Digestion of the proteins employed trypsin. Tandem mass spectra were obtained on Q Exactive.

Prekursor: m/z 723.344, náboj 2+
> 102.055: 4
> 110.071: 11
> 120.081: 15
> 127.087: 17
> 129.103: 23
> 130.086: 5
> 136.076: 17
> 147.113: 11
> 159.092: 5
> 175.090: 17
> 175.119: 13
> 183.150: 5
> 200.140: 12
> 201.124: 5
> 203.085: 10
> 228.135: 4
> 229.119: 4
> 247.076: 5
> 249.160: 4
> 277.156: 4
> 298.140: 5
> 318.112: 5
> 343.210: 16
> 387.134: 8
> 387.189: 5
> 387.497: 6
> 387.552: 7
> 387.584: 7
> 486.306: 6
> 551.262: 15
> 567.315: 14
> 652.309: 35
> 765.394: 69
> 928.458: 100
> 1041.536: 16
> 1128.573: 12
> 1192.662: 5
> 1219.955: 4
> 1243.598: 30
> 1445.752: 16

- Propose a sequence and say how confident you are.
  AMDSLYLTSASMR (prob. 99%)

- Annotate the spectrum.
  y8 (928.458), y7 (765.394), y6 (652.309), y11 (1243.598), imm Y (136.076), a2 (175.090), y9 (1041.536), y5 (551.262), y1 (175.119), y10 (1128.573), b2 (203.085), b4-18 (387.134), b3 (318.112), int. MD (247.076), int. SL (201.124), int. LY (277.156), int. LY-28 (249.160)

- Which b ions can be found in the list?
  b2 and b3.

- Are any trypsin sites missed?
  No missed sites.

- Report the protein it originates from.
  DNA 3'-5' helicase (FUT82_11585, A0A0B7H1B7, Treponema phagedenis), residues 644 to 656.